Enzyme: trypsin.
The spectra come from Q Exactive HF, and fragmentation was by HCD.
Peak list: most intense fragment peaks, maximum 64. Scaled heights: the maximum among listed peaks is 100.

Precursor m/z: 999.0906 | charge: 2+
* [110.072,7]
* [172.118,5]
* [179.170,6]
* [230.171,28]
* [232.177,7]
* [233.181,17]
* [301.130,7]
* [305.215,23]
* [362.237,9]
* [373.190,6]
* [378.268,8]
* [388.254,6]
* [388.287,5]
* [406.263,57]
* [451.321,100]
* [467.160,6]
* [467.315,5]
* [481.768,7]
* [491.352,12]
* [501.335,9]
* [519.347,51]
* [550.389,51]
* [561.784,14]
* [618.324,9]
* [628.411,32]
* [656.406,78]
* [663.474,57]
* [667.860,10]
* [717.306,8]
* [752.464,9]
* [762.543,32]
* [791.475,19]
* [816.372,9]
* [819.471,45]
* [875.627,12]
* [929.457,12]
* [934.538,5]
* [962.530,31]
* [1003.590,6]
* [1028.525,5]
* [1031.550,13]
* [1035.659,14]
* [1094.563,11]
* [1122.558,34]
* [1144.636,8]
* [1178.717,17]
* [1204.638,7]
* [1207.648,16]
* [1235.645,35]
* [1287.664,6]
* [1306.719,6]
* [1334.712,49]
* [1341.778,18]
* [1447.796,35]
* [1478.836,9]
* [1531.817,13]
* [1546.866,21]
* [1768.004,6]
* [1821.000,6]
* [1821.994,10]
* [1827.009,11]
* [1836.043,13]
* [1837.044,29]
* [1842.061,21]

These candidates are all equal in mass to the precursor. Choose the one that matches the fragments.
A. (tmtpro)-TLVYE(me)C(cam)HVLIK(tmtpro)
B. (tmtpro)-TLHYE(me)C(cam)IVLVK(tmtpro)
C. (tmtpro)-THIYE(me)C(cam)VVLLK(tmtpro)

(tmtpro)-TLHYE(me)C(cam)IVLVK(tmtpro) (B). Matching b and y ions: 5 for A, 23 for B and 13 for C.

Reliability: good
Peaks accounted for: {"imm H": 110.072, "int. HY": 301.130, "tag ion": 305.215, "int. C(cam)IV": 373.190, "a1": 378.268, "b1": 406.263, "y1": 451.321, "int. YE(me)C(cam)": 467.160, "b5++": 481.768, "a2": 491.352, "b2-H2O": 501.335, "b2": 519.347, "y2": 550.389, "b6++": 561.784, "b7++": 618.324, "a3": 628.411, "b3": 656.406, "y3": 663.474, "b8++": 667.860, "y4": 762.543, "a4": 791.475, "b4": 819.471, "y5": 875.627, "a5": 934.538, "b5": 962.530, "y6": 1035.659, "a6": 1094.563, "b6": 1122.558, "y7": 1178.717, "a7": 1207.648, "b7": 1235.645, "a8": 1306.719, "b8": 1334.712, "y8": 1341.778, "b9": 1447.796, "y9": 1478.836, "b10": 1546.866}